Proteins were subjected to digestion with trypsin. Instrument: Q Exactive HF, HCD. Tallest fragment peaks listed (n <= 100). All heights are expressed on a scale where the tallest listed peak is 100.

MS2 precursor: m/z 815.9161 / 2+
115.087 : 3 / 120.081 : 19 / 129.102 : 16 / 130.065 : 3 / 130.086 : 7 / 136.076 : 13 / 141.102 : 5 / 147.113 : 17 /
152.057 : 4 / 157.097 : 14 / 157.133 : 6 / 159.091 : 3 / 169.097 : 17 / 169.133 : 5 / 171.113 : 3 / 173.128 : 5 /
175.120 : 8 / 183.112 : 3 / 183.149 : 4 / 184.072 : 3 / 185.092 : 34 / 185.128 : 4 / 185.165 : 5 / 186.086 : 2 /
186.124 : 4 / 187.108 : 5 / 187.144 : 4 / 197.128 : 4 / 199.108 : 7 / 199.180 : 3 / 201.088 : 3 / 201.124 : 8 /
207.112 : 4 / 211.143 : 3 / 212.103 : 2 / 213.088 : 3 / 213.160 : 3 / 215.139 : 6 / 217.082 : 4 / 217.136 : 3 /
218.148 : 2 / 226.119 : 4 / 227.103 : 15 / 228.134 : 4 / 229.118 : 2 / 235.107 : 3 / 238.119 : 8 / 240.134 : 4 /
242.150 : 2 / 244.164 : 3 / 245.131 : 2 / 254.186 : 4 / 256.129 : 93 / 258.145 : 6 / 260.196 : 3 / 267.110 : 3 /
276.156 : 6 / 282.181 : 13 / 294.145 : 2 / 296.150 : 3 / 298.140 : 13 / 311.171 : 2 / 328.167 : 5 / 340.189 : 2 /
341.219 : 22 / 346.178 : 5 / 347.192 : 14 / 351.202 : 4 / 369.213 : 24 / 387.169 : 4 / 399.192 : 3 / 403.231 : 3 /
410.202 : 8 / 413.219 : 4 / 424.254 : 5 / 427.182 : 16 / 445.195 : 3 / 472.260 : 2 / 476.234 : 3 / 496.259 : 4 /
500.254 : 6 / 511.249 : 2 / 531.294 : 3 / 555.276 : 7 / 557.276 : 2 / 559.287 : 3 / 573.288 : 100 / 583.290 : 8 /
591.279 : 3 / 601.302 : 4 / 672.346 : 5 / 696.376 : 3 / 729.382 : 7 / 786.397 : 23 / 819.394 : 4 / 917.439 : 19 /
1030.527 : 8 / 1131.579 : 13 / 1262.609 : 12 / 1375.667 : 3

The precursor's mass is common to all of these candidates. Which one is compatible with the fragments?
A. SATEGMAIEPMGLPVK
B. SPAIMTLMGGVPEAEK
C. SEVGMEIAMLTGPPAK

The answer is B. A count of matched b and y ions gives 1 for A, 16 for B and 3 for C.

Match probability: 0.99
Peak identities:
* 573.288 = y5
* 256.129 = b3
* 185.092 = b2
* 369.213 = b4
* 786.397 = y8
* 341.219 = a4
* 917.439 = y9
* 169.097 = int. PA
* 147.113 = y1
* 427.182 = int. PEAE
* 129.102 = y1-18
* 227.103 = int. PE
* 347.192 = y3
* 157.097 = a2
* 282.181 = int. PAI
* 298.140 = int. PEA
* 1131.579 = y11
* 1262.609 = y12
* 1030.527 = y10
* 238.119 = b3-18
* 583.290 = b6-18
* 729.382 = y7
* 130.086 = y1-17
* 199.108 = int. PE-28
* 555.276 = y5-18
* 500.254 = b5
* 157.133 = int. AI-28
* 258.145 = y2-18
* 215.139 = int. TL
* 276.156 = y2
* 346.178 = int. IMT
* 328.167 = int. IMT-18
* 141.102 = int. PA-28
* 169.133 = int. VP-28
* 601.302 = b6
* 185.128 = int. AI
* 228.134 = a3
* 351.202 = b4-18
* 197.128 = int. VP
* 187.144 = int. TL-28
* 413.219 = int. PAIM
* 696.376 = b7-18
* 476.234 = y4
* 217.136 = int. IM-28
* 201.088 = int. EA
* 472.260 = a5
* 311.171 = int. GGVP
* 245.131 = int. IM